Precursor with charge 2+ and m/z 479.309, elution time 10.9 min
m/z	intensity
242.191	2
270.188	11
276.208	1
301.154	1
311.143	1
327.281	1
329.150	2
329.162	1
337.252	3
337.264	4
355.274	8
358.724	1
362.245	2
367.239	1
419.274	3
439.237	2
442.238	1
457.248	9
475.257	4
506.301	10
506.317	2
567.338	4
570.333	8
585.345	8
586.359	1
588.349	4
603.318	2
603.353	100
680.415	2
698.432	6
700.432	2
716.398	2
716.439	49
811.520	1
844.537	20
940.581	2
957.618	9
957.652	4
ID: IKLPSGSKK
Estimated confidence: firm
Modifications: none; Explained intensity: 82%; Bonds covered: 7 of 8; Observed mass: 956.603 Da; Order taken from the database: S7-K8
Fragment matches: {"242.19": "b2", "270.19": "b5²⁺", "327.28": "a3", "329.15": "int. PSGS", "337.26": "b3-H2O", "355.27": "b3", "358.72": "y7²⁺", "362.25": "y3", "457.25": "int. PSGSK", "506.30": "y5", "585.35": "y6-H2O", "603.35": "y6", "698.43": "y7-H2O", "716.44": "y7", "811.52": "b8", "844.54": "y8", "957.62": "precursor"}

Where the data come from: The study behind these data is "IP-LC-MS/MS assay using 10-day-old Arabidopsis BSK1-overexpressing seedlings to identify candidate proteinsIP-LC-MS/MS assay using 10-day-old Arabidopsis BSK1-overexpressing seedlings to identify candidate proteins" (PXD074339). This one is from Arabidopsis thaliana. Sample details: material: seedlings; time: 10 days; extract: anti-GFP immunoprecipitation. Protease for the digest: trypsin. Mass spectrometer timsTOF Pro, fragmentation CID.